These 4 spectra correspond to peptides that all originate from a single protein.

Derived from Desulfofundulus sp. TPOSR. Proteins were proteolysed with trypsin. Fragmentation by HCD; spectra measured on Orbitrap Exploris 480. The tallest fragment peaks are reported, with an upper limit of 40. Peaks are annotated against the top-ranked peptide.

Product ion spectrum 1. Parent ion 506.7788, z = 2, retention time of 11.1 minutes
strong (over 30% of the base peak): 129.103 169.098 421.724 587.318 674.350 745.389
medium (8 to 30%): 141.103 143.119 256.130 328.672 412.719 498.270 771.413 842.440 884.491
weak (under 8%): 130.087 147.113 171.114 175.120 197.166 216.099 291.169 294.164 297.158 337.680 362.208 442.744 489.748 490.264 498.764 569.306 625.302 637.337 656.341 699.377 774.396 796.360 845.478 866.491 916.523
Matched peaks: 129.10 y1-H2O, 130.09 y1-NH3, 141.10 PA-CO internal, 143.12 a2, 147.11 y1, 169.10 PA internal, 171.11 b2, 216.10 ASG internal, 256.13 PAS internal, 291.17 y3, 294.16 y7++, 297.16 PGAA internal, 328.67 y8-H2O++, 337.68 y8++, 362.21 y4, 412.72 y10-H2O++, 421.72 y10++, 490.26 y6, 498.27 parent-NH3++, 569.31 y7-H2O, 587.32 y7, 656.34 y8-H2O, 674.35 y8, 745.39 y9, 842.44 y10
Candidate sequences:
1) GLPASPGAASGK (prob. 99%)

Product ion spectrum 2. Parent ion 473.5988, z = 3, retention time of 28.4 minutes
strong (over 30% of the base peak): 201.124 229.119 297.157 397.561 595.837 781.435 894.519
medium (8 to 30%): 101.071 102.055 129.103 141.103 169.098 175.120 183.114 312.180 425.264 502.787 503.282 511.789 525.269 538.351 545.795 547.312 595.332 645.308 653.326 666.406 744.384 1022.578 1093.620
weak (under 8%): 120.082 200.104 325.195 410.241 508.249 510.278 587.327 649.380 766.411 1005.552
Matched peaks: 101.07 immonium Q, 102.06 immonium E, 141.10 PA-CO internal, 169.10 PA internal, 175.12 y1, 200.10 AQ internal, 201.12 a2, 229.12 b2, 297.16 PAQ internal, 312.18 y2, 325.20 y5-NH3++, 397.56 y10+++, 410.24 PAQL internal, 425.26 y3, 502.79 y8-H2O++, 503.28 y8-NH3++, 511.79 y8++, 525.27 b5, 538.35 y4, 547.31 y9++, 587.33 y10-NH3++, 595.84 y10++, 649.38 y5-NH3, 653.33 PAQLDQ internal, 666.41 y5, 781.44 y6, 894.52 y7, 1005.55 y8-NH3, 1022.58 y8, 1093.62 y9
Candidate sequences:
1) VEPAQLDQLLHR (prob. 99%)

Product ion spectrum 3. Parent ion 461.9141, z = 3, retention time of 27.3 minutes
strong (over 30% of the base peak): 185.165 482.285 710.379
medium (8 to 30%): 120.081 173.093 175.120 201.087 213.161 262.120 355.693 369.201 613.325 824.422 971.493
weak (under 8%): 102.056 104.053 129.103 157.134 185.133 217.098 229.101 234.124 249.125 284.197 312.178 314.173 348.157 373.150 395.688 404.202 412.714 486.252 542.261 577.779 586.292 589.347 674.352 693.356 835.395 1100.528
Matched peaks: 102.06 immonium E, 104.05 immonium M, 120.08 immonium F, 173.09 AE-CO internal, 175.12 y1, 185.17 a2, 201.09 AE internal, 213.16 b2, 229.10 PM internal, 234.12 FN-CO internal, 262.12 FN internal, 284.20 b3, 312.18 y2, 314.17 LAE internal, 348.16 AEF internal, 355.69 y6++, 369.20 y3, 404.20 y7-NH3++, 412.71 y7++, 482.29 y4, 486.25 y8++, 542.26 y9-NH3++, 577.78 y10-NH3++, 586.29 y10++, 613.33 y5, 674.35 b6, 693.36 y6-NH3, 710.38 y6, 824.42 y7, 971.49 y8, 1100.53 y9
Candidate sequences:
1) VLAEFNPMLGHR (prob. 99%)

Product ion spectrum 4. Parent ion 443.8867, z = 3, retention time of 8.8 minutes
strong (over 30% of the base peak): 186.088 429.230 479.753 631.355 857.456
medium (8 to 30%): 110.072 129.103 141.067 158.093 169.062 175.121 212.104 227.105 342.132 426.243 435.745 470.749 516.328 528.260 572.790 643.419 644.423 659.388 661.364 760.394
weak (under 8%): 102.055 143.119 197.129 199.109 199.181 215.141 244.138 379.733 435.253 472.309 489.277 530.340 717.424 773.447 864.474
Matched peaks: 102.06 immonium E, 158.09 a2, 169.06 b2-NH3, 175.12 y1, 186.09 b2, 199.11 TP internal, 227.11 PE internal, 342.13 PED internal, 429.23 y8++, 470.75 y9-H2O++, 479.75 y9++, 516.33 y5, 528.26 y10-H2O++, 572.79 y11++, 631.36 y6, 760.39 y7, 857.46 y8
Candidate sequences:
1) ANADTPEDAAKAR (prob. 99%)

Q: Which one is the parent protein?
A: Pyruvate, phosphate dikinase (SAMN02745219_00017, A0A1M6A5N3, Desulfofundulus thermosubterraneus).

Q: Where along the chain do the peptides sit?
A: VEPAQLDQLLHR (368-379), GLPASPGAASGK (393-404), ANADTPEDAAKAR (536-548), VLAEFNPMLGHR (660-671).

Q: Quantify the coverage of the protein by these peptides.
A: 49 of 880 amino acid residues (6%).